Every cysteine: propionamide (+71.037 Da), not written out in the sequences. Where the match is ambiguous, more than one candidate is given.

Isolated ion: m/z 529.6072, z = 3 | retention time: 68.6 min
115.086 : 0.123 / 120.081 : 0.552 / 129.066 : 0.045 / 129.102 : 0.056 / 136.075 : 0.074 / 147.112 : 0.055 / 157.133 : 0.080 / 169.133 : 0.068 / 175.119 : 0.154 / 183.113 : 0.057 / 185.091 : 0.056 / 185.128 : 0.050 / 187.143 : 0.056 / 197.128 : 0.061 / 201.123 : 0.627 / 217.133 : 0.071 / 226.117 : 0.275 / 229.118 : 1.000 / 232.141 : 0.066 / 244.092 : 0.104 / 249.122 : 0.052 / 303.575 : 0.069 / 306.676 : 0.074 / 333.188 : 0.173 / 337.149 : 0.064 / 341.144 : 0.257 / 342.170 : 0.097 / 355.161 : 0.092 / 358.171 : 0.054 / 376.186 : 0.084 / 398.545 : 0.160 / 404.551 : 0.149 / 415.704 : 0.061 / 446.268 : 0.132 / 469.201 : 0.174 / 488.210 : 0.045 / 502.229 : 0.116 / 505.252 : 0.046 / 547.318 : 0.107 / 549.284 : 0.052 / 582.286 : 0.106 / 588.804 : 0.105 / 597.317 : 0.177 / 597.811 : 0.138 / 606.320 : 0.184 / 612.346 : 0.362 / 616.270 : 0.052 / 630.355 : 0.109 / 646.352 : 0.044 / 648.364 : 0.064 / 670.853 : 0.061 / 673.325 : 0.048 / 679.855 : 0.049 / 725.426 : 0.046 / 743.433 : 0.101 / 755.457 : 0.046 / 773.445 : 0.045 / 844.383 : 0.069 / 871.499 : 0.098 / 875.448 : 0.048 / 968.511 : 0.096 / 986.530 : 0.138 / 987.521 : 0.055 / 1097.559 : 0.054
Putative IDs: {"VEFPQDQLT[Dehydrated]TLTGR": 0.80}
Precursor neutral mass: 1585.800 Da
Labelled peaks:
imm(F): 120.081
LT[Dehydrated]-CO internal: 169.133
y1: 175.119
T[Dehydrated]T internal: 185.091
LT[Dehydrated] internal: 197.128
a2: 201.123
PQ internal: 226.117
b2: 229.118
y2: 232.141
QD internal: 244.092
y6-H2O^2: 306.676
y3: 333.188
PQD internal: 341.144
b3-H2O: 358.171
b3: 376.186
y11^3: 404.551
y4: 446.268
PQDQ internal: 469.201
FPQD internal: 488.210
EFPQ internal: 502.229
y5: 547.318
y10-NH3^2: 549.284
PQDQL internal: 582.286
y11-H2O^2: 597.317
y11-NH3^2: 597.811
y11^2: 606.320
y6-H2O: 612.346
y6: 630.355
y12-H2O^2: 670.853
y12^2: 679.855
y7-H2O: 725.426
y7: 743.433
b7: 844.383
y8: 871.499
y9-H2O: 968.511
y9: 986.530
y10-NH3: 1097.559

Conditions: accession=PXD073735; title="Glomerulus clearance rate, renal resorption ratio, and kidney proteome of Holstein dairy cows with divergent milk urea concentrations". Source species: Bos taurus. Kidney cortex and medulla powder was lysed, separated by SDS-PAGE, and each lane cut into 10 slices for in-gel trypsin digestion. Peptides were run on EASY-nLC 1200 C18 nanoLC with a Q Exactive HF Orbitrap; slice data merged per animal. Recorded for this sample: strain: German Holstein; material: kidney cortex and medulla; medium: total mixed ration, 15% crude protein. The digesting enzyme was trypsin. Instrument of acquisition: Q Exactive HF.